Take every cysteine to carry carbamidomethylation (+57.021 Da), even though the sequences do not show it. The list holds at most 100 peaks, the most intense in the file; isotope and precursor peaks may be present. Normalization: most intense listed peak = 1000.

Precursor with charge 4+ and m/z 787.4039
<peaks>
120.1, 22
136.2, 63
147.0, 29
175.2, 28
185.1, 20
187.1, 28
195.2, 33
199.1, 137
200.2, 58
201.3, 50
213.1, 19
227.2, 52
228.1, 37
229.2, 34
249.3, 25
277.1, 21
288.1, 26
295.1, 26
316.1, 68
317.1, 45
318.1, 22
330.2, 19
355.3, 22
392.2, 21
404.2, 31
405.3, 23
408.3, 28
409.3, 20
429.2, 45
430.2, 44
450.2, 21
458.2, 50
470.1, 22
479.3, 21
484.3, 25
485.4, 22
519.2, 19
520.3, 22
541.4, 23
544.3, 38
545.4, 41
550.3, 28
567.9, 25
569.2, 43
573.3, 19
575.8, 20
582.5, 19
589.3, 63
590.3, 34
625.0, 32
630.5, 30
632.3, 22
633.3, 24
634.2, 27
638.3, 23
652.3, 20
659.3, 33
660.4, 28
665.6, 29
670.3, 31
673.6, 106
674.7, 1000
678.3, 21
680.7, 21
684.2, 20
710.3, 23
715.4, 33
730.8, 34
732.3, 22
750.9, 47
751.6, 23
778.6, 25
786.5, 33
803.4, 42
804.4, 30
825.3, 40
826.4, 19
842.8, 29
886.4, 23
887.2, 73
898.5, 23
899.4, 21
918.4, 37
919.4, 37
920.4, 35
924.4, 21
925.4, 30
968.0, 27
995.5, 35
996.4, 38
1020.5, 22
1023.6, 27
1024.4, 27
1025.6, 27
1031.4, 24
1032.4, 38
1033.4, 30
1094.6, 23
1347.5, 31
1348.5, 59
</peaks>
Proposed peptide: GHAGFVTLDAQDYSLAALGHVAELHDIGLR
Confidence: firm
Other candidates: none close
Modifications: none; Precursor error: -2.5 ppm; Intensity explained: 10%; Neutral mass: 3145.586 Da
Identified fragments:
120.1  imm(F)
136.2  imm(Y)
175.2  y1
195.2  b2
288.1  y2
458.2  y4
470.1  b5
569.2  b6
573.3  y5
670.3  b7
710.3  y6
898.5  b9
1023.6  y9

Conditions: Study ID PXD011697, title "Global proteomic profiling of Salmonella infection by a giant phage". Species sampled: Salmonella phage SPN3US. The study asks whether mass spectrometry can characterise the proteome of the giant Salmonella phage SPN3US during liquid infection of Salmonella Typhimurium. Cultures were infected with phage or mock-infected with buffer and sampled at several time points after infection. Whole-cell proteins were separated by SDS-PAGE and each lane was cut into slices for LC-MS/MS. The protein sample was treated with trypsin for digestion. The peptides were measured on Orbitrap Fusion Lumos. Fragment masses are of low resolution, good to about 0.5 m/z.